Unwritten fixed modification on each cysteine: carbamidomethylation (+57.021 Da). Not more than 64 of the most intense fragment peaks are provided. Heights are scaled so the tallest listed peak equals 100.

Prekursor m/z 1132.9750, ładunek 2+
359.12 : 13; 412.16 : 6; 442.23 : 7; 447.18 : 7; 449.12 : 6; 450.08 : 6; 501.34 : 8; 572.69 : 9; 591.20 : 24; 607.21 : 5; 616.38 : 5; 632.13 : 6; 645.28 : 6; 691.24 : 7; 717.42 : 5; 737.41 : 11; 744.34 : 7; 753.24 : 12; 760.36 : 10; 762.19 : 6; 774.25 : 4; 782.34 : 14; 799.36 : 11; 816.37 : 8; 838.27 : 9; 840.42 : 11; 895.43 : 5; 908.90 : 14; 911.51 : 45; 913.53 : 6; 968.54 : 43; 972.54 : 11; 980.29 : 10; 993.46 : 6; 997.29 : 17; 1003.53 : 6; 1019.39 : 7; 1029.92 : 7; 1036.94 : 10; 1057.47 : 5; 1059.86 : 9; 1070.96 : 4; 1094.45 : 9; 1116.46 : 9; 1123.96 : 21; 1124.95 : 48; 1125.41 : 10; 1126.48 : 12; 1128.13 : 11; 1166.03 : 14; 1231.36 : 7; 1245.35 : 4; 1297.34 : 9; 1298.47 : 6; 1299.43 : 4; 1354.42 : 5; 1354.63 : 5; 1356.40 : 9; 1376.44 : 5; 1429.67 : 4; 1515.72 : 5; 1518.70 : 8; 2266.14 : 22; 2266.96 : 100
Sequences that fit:
* CCQWDSCNGEGPPTDQLLK (90%)
Mods: only the fixed ones | Chemical formula: C92H141N27O34S3 | Calculated monoisotopic mass: 2263.9296 Da | Bond coverage: 7 of 18 | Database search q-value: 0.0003 | Species: Mus musculus | Residues whose order the peaks leave open: C1-Q3, W4-D5, S6-C7, N8-E10, T14-D15, Q16-K19
Peaks accounted for: 911.51 -> y8, 968.54 -> y9, 1123.96 -> parent-H2O^2, 997.29 -> b7, 908.90 -> y16^2, 980.29 -> b7-NH3, 501.34 -> y4, 449.12 -> b3, 717.42 -> y6, 1515.72 -> y14, 1354.42 -> b11

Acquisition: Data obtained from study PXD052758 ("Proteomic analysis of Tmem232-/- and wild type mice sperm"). Sample: Mus musculus. Digestion: trypsin. For these measurements the instrument was timsTOF Pro. Charge deconvolution was applied to those fragments whose charge was readable.